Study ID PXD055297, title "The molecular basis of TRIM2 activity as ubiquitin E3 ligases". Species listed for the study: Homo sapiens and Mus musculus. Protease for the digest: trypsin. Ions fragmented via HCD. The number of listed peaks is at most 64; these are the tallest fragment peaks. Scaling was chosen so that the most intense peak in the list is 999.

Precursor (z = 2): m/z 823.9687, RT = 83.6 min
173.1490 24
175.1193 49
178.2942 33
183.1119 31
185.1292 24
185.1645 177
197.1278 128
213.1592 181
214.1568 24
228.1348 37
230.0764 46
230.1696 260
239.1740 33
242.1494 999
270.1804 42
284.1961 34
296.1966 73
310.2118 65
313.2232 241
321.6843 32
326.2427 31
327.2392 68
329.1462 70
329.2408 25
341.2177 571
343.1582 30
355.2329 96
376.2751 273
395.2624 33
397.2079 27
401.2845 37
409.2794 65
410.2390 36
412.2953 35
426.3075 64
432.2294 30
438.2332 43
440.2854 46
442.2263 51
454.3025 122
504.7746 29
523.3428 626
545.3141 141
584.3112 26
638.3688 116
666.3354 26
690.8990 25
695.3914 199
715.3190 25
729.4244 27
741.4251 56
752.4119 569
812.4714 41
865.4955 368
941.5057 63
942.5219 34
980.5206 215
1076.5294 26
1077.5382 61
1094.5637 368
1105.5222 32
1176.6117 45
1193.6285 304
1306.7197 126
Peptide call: GALVIVNDLGGDFK(+229.16) (confidence 99%)
Chemical formula: C72[13C]4H124N17[15N]O22 | Calculated monoisotopic mass: 1645.9242 Da | Cleavages seen: 11 of 13 | Organism: Mus musculus | Observed mass: 1645.923 Da
Peak assignments: 242.1494 (b3), 523.3428 (y2), 341.2177 (b4), 752.4119 (y5), 865.4955 (y6), 1094.5637 (y8), 1193.6285 (y9), 376.2751 (y1), 230.1696 (whole tag), 313.2232 (a4), 980.5206 (y7), 695.3914 (y4), 213.1592 (int LV), 185.1645 (int LV-CO), 1306.7197 (y10), 454.3025 (b5), 638.3688 (y3), 329.1462 (int VND), 426.3075 (a5), 1077.5382 (y8-NH3), 442.2263 (int IVND), 230.0764 (int ND), 1176.6117 (y9-NH3), 228.1348 (int LGG), 284.1961 (int ALV), 326.2427 (int LVI), 343.1582 (int NDL), 185.1292 (int AL), 214.1568 (a3)